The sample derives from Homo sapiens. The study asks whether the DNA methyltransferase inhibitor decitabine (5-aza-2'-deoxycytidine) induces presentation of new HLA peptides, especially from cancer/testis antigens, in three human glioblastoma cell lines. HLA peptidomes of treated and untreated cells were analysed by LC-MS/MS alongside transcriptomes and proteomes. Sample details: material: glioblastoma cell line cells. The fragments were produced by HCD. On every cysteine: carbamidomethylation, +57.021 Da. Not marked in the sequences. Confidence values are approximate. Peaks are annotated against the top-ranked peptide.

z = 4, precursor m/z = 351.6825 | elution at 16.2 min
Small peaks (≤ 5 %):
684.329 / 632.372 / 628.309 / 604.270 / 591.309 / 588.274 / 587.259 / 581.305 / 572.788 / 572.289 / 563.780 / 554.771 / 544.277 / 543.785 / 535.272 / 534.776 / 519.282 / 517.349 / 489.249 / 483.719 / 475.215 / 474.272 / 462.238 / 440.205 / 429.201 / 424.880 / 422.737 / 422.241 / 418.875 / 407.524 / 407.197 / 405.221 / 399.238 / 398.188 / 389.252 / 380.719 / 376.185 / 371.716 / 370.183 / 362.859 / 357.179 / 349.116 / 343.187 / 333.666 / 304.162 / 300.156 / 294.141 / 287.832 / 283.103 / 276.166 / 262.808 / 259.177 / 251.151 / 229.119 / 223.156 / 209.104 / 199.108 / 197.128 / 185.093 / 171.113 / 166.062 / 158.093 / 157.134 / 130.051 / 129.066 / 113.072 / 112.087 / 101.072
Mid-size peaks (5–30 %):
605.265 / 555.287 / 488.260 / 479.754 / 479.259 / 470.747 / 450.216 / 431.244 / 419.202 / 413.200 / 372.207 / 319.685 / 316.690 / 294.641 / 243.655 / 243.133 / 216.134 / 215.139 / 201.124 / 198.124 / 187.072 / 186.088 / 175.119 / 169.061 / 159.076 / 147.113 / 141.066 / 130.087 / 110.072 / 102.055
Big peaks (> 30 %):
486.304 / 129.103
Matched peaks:
129.10: y1-H2O
102.06: E immonium
147.11: y1
215.14: a2
479.75: y8-NH3^2
431.24: y7^2
243.13: b2
372.21: y6-NH3^2
130.09: y1-NH3
479.26: y8-H2O^2
488.26: y8^2
316.69: y5^2
544.28: y9-NH3^2
300.16: b3
389.25: y3
259.18: y4^2
632.37: y5
371.72: y6-H2O^2
422.24: y7-H2O^2
429.20: b4
101.07: Q immonium
581.31: y10^2
572.79: y10-NH3^2
543.79: y9-H2O^2
572.29: y10-H2O^2
287.83: y7^3
517.35: y4
380.72: y6^2
Best candidate: LEGENTQDKNKK
ID confidence: probable, 90%
Elemental formula: C57H98N18O23; Monoisotopic mass: 1402.7052 Da; Precursor mass error: -3.1 ppm; Explained intensity: 40%; Residues the ladder does not order: L1-E2, N10-K11